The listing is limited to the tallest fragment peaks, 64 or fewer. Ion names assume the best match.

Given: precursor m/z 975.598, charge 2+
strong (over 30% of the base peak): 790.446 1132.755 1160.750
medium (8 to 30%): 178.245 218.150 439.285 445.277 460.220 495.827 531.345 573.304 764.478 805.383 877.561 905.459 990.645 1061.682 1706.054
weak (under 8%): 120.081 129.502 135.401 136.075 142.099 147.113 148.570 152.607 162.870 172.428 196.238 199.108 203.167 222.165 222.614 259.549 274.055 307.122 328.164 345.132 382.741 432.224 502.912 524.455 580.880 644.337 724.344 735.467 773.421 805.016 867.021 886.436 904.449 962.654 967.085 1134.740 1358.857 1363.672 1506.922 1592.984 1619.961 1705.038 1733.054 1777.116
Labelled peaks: 147.113 -> y1 | 218.150 -> y2 | 445.277 -> y4 | 790.446 -> y7 | 764.478 -> b8 | 877.561 -> b9 | 439.285 -> b9 2+ | 990.645 -> b10 | 495.827 -> b10 2+ | 1061.682 -> b11 | 531.345 -> b11 2+ | 1160.750 -> b12 | 580.880 -> b12 2+ | 1358.857 -> b14 | 1619.961 -> b16 | 1733.054 -> b17 | 867.021 -> b17 2+ | 773.421 -> y7-NH3 | 962.654 -> a10 | 1132.755 -> a12 | 967.085 -> p-NH3 2+ | 199.108 -> internal PT | 460.220 -> internal PTFN | 573.304 -> internal PTFNL | 644.337 -> internal PTFNLA | 120.081 -> imm(F)
Likeliest peptide: GIRPAVVALIAVPTFNLAK (prob. 99%)
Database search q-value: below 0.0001; Order taken from the database: G1-A8, P13-T14

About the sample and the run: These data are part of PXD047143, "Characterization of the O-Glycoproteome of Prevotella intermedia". Sample species: Prevotella intermedia ATCC 25611 = DSM 20706. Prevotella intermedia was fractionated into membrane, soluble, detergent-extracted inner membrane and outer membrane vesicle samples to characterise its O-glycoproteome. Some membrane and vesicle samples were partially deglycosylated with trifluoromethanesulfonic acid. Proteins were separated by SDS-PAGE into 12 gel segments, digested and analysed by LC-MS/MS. The sample: strain: ATCC 25611. The digestion used trypsin. Data acquired on Orbitrap Fusion Lumos.